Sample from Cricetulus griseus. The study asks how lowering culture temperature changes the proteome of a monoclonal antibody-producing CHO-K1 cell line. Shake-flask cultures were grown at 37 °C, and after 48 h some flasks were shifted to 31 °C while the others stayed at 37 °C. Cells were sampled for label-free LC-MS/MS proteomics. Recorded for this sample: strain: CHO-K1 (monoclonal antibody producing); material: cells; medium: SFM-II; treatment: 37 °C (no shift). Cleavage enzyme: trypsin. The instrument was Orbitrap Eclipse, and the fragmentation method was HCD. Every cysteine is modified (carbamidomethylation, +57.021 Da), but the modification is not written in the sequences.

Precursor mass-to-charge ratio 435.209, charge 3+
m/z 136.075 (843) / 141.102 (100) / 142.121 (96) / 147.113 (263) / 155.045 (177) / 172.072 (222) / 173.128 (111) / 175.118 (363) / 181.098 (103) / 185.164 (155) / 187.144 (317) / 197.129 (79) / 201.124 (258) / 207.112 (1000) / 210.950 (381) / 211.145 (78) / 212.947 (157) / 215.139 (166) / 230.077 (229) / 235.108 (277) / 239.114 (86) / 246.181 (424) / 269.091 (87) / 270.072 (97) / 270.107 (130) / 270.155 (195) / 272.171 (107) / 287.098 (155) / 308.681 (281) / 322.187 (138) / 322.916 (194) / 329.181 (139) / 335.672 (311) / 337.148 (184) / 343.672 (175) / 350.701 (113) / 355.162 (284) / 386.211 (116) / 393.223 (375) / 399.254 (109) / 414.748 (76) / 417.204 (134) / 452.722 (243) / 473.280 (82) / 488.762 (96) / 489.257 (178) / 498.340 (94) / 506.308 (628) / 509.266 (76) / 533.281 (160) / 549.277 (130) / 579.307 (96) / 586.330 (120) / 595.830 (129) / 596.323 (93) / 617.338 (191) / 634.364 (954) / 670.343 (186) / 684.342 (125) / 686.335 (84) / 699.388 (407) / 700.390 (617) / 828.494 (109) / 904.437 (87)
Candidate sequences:
* GNDIAFH(+15.99)FNPR, more likely than not
Observed mass: 1302.605 Da
Fragment ions:
m/z 136.075 (843) none / 141.102 (100) none / 142.121 (96) none / 147.113 (263) none / 155.045 (177) b2-NH3+ / 172.072 (222) b2+ / 173.128 (111) none / 175.118 (363) y1+ / 181.098 (103) none / 185.164 (155) none / 187.144 (317) none / 197.129 (79) none / 201.124 (258) none / 207.112 (1000) none / 210.950 (381) none / 211.145 (78) none / 212.947 (157) none / 215.139 (166) none / 230.077 (229) none / 235.108 (277) none / 239.114 (86) none / 246.181 (424) none / 269.091 (87) b3-H2O+ / 270.072 (97) b3-NH3+ / 270.107 (130) none / 270.155 (195) none / 272.171 (107) y2+ / 287.098 (155) b3+ / 308.681 (281) none / 322.187 (138) none / 322.916 (194) none / 329.181 (139) none / 335.672 (311) none / 337.148 (184) none / 343.672 (175) y5++ / 350.701 (113) none / 355.162 (284) none / 386.211 (116) y3+ / 393.223 (375) none / 399.254 (109) none / 414.748 (76) none / 417.204 (134) y6++ / 452.722 (243) y7++ / 473.280 (82) none / 488.762 (96) none / 489.257 (178) none / 498.340 (94) none / 506.308 (628) none / 509.266 (76) y8++ / 533.281 (160) y4+ / 549.277 (130) none / 579.307 (96) none / 586.330 (120) none / 595.830 (129) none / 596.323 (93) none / 617.338 (191) none / 634.364 (954) none / 670.343 (186) none / 684.342 (125) none / 686.335 (84) y5+ / 699.388 (407) none / 700.390 (617) none / 828.494 (109) none / 904.437 (87) y7+